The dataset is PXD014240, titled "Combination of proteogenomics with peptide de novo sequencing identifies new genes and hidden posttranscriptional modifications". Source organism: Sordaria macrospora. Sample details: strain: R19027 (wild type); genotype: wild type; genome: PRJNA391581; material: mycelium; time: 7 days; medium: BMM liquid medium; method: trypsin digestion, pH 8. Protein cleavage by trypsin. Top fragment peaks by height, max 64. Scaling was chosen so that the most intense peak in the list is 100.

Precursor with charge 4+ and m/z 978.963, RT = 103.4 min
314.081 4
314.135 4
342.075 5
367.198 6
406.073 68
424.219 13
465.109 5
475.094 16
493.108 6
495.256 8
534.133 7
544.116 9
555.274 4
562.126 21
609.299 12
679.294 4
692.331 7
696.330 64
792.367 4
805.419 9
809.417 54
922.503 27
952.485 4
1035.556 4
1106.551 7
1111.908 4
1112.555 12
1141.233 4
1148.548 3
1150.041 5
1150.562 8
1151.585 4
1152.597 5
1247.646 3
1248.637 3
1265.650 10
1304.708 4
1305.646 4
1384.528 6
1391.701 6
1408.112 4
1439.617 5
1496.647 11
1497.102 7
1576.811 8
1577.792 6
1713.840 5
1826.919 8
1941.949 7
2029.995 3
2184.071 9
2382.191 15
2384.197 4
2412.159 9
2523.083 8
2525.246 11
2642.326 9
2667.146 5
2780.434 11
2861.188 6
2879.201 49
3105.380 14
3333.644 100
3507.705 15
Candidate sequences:
1) C(+39.99)DM(+15.99)SSPTDIQHLFAQLQDLHGQSGPDILISNAGYGK, 75%
2) another sequence or form, 25%
Measured neutral mass: 3911.823 Da
Assigned peaks: 314.135 [internal PTD], 342.075 [b3-CH4SO], 367.198 [y3], 406.073 [b3], 424.219 [y4], 465.109 [a4], 475.094 [b4-H2O], 493.108 [b4], 495.256 [y5], 555.274 [internal PTDIQ], 562.126 [b5-H2O], 609.299 [y6], 679.294 [y7-NH3], 692.331 [internal PTDIQH], 696.330 [y7], 809.417 [y8], 922.503 [y9], 1111.908 [y31³⁺], 1247.646 [y12], 1304.708 [y13], 1384.528 [b12], 1391.701 [y14], 1439.617 [b26²⁺], 1576.811 [y16], 1713.840 [y17], 1826.919 [y18], 1941.949 [y19], 2382.191 [y23], 2642.326 [y25], 2861.188 [b26-NH3], 3333.644 [y31], 3507.705 [y33]